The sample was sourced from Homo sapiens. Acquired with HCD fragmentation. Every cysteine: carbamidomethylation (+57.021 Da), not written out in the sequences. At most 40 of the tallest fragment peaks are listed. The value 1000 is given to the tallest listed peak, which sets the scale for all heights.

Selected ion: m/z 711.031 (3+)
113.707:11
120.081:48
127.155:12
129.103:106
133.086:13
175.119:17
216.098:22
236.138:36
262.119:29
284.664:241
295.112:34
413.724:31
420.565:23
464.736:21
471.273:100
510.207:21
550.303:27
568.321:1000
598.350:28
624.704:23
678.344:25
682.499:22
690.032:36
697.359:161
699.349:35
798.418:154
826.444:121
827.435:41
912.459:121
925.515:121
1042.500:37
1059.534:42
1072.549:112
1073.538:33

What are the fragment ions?
175.119 (y1 +R) | 471.273 (y5) | 236.138 (y5^2) | 568.321 (y6 +P) | 284.664 (y6^2) | 697.359 (y7 +E) | 798.418 (y8 +T) | 912.459 (y9 +N) | 1059.534 (y10 +F) | 598.350 (b5) | 826.444 (b7 +NN) | 413.724 (b7^2) | 925.515 (b8 +V) | 1072.549 (b9 +M[Oxidation]) | 1042.500 (y10-17) | 216.098 (internal NT) | 262.119 (internal FN) | 295.112 (internal M[Oxidation]F) | 510.207 (internal M[Oxidation]FNT) | 120.081 (imm(F))

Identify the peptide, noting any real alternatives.
* KLLQDNNVM[Oxidation]FNTEPPAGAR | 99%

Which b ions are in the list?
b5, b7, b8 and b9.

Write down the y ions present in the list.
y1, y5, y6, y7, y8, y9 and y10.

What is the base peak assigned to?
The ion y6 accounts for m/z 568.321: the last 6 residues (PPAGAR), charge 1+.